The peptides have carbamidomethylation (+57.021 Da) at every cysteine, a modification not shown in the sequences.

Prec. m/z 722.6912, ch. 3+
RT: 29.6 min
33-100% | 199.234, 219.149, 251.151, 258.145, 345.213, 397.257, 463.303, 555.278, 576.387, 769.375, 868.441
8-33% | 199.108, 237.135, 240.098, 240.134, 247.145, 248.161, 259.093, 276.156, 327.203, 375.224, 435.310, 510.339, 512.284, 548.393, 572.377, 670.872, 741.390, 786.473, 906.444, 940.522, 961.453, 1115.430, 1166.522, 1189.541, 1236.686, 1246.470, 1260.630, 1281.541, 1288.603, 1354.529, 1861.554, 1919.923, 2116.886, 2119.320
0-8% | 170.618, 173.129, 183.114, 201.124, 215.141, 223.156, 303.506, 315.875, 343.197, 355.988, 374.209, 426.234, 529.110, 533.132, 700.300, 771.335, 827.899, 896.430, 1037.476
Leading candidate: VFEEIRQEQEHTQHVEK
Confidence: 90%
Chemical formula: C93H144N28O32 | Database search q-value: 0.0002 | Precursor neutral mass: 2165.052 Da | Order not shown by the fragments: V1-F2, E3-H11, T12-Q13, E16-K17
Peak assignments: 276.156: y2, 375.224: y3, 512.284: y4, 741.390: y6, 1919.923: y15, 247.145: b2, 827.899: b13++, 896.430: b14++, 258.145: y2-H2O, 219.149: a2

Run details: Taxonomy: Schistosoma mansoni. Sample conditions: material: esophageal fragment; time: adult, 45 days after mouse infection. The digest was prepared with trypsin.